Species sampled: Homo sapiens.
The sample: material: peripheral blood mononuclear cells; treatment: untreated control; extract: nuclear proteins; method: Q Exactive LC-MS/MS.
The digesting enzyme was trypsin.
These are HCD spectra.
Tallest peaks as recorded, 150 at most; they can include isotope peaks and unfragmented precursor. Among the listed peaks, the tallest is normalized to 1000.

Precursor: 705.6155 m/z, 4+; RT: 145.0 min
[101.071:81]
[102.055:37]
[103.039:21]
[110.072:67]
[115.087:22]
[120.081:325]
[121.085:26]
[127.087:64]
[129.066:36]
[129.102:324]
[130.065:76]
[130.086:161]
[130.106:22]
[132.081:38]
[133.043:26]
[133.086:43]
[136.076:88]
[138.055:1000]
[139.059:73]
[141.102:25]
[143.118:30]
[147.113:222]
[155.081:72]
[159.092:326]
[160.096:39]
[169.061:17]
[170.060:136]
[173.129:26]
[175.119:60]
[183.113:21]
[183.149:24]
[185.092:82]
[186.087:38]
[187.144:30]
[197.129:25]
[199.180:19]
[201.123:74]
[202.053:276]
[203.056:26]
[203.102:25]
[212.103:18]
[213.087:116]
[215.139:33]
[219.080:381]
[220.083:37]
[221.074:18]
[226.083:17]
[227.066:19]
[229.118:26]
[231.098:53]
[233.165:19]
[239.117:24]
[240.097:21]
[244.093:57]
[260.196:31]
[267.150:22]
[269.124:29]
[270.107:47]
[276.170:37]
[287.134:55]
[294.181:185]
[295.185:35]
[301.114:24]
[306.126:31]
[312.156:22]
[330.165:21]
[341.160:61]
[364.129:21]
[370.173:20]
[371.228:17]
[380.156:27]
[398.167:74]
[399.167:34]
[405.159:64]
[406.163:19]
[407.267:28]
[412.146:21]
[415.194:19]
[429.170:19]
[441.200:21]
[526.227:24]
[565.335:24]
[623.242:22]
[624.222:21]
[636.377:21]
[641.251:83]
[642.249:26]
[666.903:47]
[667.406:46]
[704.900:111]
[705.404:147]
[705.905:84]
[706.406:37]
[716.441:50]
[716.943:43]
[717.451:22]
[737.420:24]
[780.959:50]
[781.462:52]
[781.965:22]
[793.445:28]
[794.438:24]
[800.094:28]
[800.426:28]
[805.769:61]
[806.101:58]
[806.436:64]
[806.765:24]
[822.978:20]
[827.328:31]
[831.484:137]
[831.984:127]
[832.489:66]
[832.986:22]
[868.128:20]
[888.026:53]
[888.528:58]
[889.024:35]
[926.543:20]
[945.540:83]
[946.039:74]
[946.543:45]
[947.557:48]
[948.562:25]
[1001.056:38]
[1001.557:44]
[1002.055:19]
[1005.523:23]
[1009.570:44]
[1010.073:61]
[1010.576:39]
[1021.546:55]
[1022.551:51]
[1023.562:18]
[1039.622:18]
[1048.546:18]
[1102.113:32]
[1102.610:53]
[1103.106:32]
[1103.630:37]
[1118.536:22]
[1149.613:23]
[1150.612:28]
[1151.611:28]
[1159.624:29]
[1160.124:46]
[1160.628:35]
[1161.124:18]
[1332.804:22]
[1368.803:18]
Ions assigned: y1 at 147.113, y2 at 294.181, y3 at 407.267, y5 at 565.335, y6 at 636.377, y7 at 737.420, y9 at 947.557, y12 at 1332.804, y12²⁺ at 666.903, y13²⁺ at 716.441, y14²⁺ at 780.959, y15²⁺ at 831.484, y16²⁺ at 888.026, y17²⁺ at 945.540, y18²⁺ at 1009.570, y20²⁺ at 1102.113, y21²⁺ at 1159.624, y22³⁺ at 805.769, b2 at 219.080, b3 at 405.159, y1-H2O at 129.102, y1-NH3 at 130.086, y2-H2O at 276.170, y15-NH3²⁺ at 822.978, y18-NH3²⁺ at 1001.056, y21-H2O²⁺ at 1150.612, b2-CH4SO at 155.081, b3-CH4SO at 341.160, internal PDG at 270.107, internal DGQ at 301.114, internal DIT-H2O at 312.156, internal DIT at 330.165, internal PDGQ at 398.167, internal WPD at 399.167, internal DGQQ at 429.170, internal PDGQQ at 526.227, internal PDGQQD at 641.251, Imm-Q at 101.071, Imm-E at 102.055, Imm-F at 120.081, Imm-W at 159.092, Imm-F isotope at 121.085, y1-H2O isotope at 130.106, Imm-W isotope at 160.096, b2 isotope at 220.083, y2 isotope at 295.185, b3 isotope at 406.163, internal PDGQQD isotope at 642.249, y12²⁺ isotope at 667.406, y13²⁺ isotope at 716.943, y13²⁺ 2nd isotope at 717.451, y14²⁺ isotope at 781.462, y14²⁺ 2nd isotope at 781.965, y22³⁺ isotope at 806.101, y22³⁺ 2nd isotope at 806.436, y22³⁺ 3rd isotope at 806.765, y15²⁺ isotope at 831.984, y15²⁺ 2nd isotope at 832.489, y15²⁺ 3rd isotope at 832.986, y16²⁺ isotope at 888.528, y16²⁺ 2nd isotope at 889.024, y17²⁺ isotope at 946.039, y17²⁺ 2nd isotope at 946.543, y9 isotope at 948.562, y18-NH3²⁺ isotope at 1001.557, y18-NH3²⁺ 2nd isotope at 1002.055, y18²⁺ isotope at 1010.073, y18²⁺ 2nd isotope at 1010.576, y20²⁺ isotope at 1102.610, y20²⁺ 2nd isotope at 1103.106, y21²⁺ isotope at 1160.124, y21²⁺ 2nd isotope at 1160.628, y21²⁺ 3rd isotope at 1161.124
Sequence: AM[+15.9949]WPDGQQDITEVTKRPLTAGTLFK
How sure: 0.99
Modified residues: oxidation on M2
Elemental formula: C125H199N33O39S
Mass error: +0.2 ppm
Bond coverage: 18 of 24
Source protein: Unconventional myosin-Ig (MYO1G, B0I1T2)
Protein's organism: Homo sapiens
Order not fixed by the main ion series: A1-M2, G6-Q7, T14-R16, P17-L18, G21-T22